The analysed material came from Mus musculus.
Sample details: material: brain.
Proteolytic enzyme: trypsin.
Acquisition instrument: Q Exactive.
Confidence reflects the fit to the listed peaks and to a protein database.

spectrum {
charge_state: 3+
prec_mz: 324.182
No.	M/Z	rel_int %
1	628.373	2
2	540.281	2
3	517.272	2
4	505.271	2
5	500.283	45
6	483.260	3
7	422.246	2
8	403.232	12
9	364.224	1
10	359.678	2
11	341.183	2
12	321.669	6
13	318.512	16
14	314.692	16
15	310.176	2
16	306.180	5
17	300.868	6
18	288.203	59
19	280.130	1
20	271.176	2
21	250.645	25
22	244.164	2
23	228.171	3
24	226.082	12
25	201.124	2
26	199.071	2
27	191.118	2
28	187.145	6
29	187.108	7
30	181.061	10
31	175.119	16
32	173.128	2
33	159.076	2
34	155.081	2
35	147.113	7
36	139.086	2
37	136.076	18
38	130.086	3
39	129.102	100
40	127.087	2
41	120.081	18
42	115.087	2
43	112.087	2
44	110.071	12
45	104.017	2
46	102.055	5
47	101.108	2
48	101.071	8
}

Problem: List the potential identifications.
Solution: QDVKPDIR [99%]

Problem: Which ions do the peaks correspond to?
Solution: 101.071 = a1; 101.108 = Imm-K; 112.087 = Imm-R-NH3; 175.119 = y1; 226.082 = b2-H2O; 228.171 = internal-VK; 250.645 = y4 2+; 271.176 = y2-NH3; 288.203 = y2; 306.180 = y5-NH3 2+; 314.692 = y5 2+; 341.183 = internal-KPD; 364.224 = y6 2+; 403.232 = y3; 483.260 = y4-NH3; 500.283 = y4; 628.373 = y5

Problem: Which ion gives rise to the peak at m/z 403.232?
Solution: The identity of the m/z 403.232 peak is y3: the last 3 residues (DIR), charge 1+.

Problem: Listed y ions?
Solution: y1, y2, y3, y4, y5 and y6.

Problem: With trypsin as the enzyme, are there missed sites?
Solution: No, none.